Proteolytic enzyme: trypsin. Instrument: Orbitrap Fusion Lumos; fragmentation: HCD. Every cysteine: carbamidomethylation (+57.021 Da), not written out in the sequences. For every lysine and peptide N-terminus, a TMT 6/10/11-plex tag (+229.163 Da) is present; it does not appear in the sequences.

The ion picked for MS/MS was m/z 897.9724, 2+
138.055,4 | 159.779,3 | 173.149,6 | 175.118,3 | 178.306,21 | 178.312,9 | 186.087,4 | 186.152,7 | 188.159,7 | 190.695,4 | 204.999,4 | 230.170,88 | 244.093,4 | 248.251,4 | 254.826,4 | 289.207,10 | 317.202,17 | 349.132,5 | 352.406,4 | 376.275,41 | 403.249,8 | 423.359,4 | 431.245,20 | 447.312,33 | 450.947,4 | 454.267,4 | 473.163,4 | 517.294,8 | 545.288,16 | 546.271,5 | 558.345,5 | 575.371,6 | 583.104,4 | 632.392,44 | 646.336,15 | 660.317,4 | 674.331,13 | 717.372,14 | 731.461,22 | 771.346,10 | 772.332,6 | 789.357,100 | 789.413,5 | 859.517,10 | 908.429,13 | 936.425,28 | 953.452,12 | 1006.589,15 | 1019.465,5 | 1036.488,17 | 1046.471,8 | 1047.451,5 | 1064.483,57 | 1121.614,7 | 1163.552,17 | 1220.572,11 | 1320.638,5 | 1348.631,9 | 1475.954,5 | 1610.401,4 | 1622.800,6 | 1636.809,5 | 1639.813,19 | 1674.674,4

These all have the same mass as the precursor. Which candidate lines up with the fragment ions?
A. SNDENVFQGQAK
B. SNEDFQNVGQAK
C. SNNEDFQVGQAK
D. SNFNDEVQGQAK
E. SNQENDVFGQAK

Chosen: C (SNNEDFQVGQAK). Per candidate, the matched b and y ions number 13 for A, 11 for B, 18 for C, 11 for D and 9 for E.

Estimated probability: 0.99
Matched peaks: 186.087 (int. GQ); 230.170 (cleaved tag); 244.093 (int. NE); 289.207 (a1); 317.202 (b1); 376.275 (y1); 403.249 (a2); 431.245 (b2); 447.312 (y2); 473.163 (int. NNED); 517.294 (a3); 545.288 (b3); 558.345 (y3-NH3); 575.371 (y3); 632.392 (y4); 646.336 (a4); 674.331 (b4); 731.461 (y5); 771.346 (b5-H2O); 772.332 (b5-NH3); 789.357 (b5); 859.517 (y6); 908.429 (a6); 936.425 (b6); 1006.589 (y7); 1036.488 (a7); 1046.471 (b7-H2O); 1047.451 (b7-NH3); 1064.483 (b7); 1121.614 (y8); 1163.552 (b8); 1220.572 (b9); 1320.638 (a10); 1348.631 (b10)